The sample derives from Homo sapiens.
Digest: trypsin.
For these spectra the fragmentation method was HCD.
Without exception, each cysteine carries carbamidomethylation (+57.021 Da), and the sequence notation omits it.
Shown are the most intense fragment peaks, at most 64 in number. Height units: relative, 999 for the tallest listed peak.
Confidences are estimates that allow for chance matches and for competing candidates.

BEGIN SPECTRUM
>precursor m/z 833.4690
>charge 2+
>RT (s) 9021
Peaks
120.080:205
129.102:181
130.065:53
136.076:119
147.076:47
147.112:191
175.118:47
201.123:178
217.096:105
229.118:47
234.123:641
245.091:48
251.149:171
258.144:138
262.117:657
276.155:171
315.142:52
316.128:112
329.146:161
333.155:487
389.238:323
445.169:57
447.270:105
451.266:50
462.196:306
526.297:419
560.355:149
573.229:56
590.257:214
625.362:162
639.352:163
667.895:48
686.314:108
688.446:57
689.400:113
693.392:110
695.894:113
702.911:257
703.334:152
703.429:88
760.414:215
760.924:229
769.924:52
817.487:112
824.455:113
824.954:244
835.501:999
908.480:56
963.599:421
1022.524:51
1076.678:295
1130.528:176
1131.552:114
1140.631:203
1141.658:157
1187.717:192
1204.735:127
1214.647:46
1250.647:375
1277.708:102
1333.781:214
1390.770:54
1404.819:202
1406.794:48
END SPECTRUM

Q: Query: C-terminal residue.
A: K = lysine.

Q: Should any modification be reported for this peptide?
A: No modification to report.

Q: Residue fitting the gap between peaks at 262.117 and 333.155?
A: The two peaks differ by 71.038; this matches alanine (A), residue mass 71.037.

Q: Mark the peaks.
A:
147.112 → y1 +K
276.155 → y2 +E
389.238 → y3 +L
526.297 → y4 +H
625.362 → y5 +V
835.501 → y7 +PL
963.599 → y8 +K
1076.678 → y9 +L
1204.735 → y10 +Q
1333.781 → y11 +E
1404.819 → y12 +A
702.911 → y12(2+)
262.117 → b2 +NF
333.155 → b3 +A
462.196 → b4 +E
590.257 → b5 +Q
703.334 → b6 +L
1140.631 → b10
639.352 → b11(2+) +H
1390.770 → b12 +L
695.894 → b12(2+)
760.414 → b13(2+) +E
129.102 → y1-H2O
258.144 → y2-H2O
817.487 → y7-H2O
1187.717 → y10-NH3
245.091 → b2-NH3
315.142 → b3-H2O
316.128 → b3-NH3
445.169 → b4-NH3
573.229 → b5-NH3
686.314 → b6-NH3
234.123 → a2
824.455 → precursor-H2O(2+)
824.954 → precursor-NH3(2+)
251.149 → int HL
329.146 → int AEQ
447.270 → int PLVH
560.355 → int PLVHL
689.400 → int PLVHLE
120.080 → imm(F)

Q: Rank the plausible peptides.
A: NFAEQLKPLVHLEK
Confidence: 99%

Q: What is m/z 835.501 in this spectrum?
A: m/z 835.501 corresponds to y7, i.e. the last 7 residues (PLVHLEK), charge 1+.

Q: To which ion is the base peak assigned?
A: Assignment for m/z 835.501: y7, i.e. the last 7 residues (PLVHLEK), charge 1+.